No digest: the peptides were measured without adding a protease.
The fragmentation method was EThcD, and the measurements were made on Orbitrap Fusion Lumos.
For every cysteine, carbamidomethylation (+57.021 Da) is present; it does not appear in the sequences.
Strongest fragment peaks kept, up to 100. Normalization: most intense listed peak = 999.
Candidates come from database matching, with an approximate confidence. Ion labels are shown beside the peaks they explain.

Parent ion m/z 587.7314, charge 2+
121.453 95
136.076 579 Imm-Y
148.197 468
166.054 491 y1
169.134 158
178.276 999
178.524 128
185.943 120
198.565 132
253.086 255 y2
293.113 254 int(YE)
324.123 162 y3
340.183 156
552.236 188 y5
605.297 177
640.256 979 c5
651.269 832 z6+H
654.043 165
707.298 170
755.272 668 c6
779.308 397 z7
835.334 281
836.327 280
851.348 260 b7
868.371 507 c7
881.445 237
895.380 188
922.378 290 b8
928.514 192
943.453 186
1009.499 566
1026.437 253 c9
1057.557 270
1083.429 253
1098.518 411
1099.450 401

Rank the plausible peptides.
1. ESYENDIASM(ox): firm, 99%

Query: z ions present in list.
z7.

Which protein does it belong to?
Insulin-like growth factor 2 mRNA-binding protein 3 (IGF2BP3, O00425), residues 349 to 358.

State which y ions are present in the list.
y1, y2, y3 and y5.

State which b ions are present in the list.
b7 and b8.